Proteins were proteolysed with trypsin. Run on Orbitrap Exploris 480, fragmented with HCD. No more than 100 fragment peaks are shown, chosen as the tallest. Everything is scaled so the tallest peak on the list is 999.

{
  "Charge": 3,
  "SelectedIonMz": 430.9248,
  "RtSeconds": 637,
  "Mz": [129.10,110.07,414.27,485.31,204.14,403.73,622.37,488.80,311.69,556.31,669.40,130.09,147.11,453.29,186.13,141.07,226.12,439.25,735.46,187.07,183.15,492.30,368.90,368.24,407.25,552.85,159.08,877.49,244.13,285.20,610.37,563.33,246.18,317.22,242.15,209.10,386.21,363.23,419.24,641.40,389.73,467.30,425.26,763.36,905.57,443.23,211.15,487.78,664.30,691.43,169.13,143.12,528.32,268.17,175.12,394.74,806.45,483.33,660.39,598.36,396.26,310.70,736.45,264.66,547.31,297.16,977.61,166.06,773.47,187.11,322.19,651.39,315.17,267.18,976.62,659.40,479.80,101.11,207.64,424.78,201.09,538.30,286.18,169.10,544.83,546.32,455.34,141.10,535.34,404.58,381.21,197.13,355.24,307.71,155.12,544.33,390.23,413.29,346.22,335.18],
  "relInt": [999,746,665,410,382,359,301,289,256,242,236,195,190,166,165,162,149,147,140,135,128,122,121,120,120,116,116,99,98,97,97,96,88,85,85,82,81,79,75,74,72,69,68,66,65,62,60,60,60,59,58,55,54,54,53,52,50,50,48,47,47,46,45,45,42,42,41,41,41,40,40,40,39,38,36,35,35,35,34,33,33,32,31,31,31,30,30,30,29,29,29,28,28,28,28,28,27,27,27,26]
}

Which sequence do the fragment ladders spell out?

With m/z 430.9248 and charge 3+, the precursor has a neutral mass of 1289.753 Da.

Starting from water plus a proton (19.018), the y series reads from the C-terminus:
y1 147.11: +128.09 = K
y2 204.14: +57.03 = G
y3 317.22: +113.08 = L/I
y4 414.27: +97.05 = P
y5 485.31: +71.04 = A
y6 622.37: +137.06 = H
y7 735.46: +113.09 = L/I
y9 905.57: +170.11 = a gap that could be A + V, or G + L/I
Spacing between the final y ion and MH+: 385.19 = an unresolved gap

b ladder from the N-terminus, baseline proton = 1.007:
b? 187.07: +186.06 = a gap that could be W, or A + D, or E + G
b? 315.17: +128.10 = K
b? 386.21: +71.04 = A
b? 443.23: +57.02 = G
b? 556.31: +113.08 = L/I
b? 669.40: +113.09 = L/I
b? 806.45: +137.05 = H
b? 877.49: +71.04 = A

That gives <gap 186.06>KAGLLHAPLGK; these steps do not settle the rest. I and L are not distinguished.

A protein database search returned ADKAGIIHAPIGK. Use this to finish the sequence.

AD weighs 186.064, for the gap of 186.06.
Peptide mass: 1289.746 Da (calculated).

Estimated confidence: 99%
Explained peaks:
101.11	Imm-K
110.07	Imm-H
129.10	y1-H2O
130.09	y1-NH3
141.10	AP-CO internal
147.11	y1
159.08	a2
169.10	AP internal
183.15	PI-CO internal
186.13	y2-H2O
187.07	b2
187.11	y2-NH3
204.14	y2
207.64	y4 2+
209.10	HA internal
211.15	PI internal
242.15	AGI internal
244.13	DK internal
268.17	PIG internal
297.16	b3-H2O
311.69	y6 2+
315.17	b3
317.22	y3
322.19	IHA internal
355.24	AGII internal
368.24	y7 2+
368.90	y11 3+
386.21	b4
396.26	y4-H2O
403.73	b8 2+
407.25	y12 3+
414.27	y4
419.24	IHAP internal
424.78	y8 2+
439.25	b9 2+
443.23	b5
453.29	y9 2+
485.31	y5
487.78	b10 2+
488.80	y10 2+
528.32	a6
538.30	b6-H2O
544.33	y11-NH3 2+
544.83	y11-NH3 2+ iso1
552.85	y11 2+
556.31	b6
610.37	y12 2+
622.37	y6
641.40	a7
651.39	b7-H2O
669.40	b7
735.46	y7
806.45	b8
877.49	b9
905.57	y9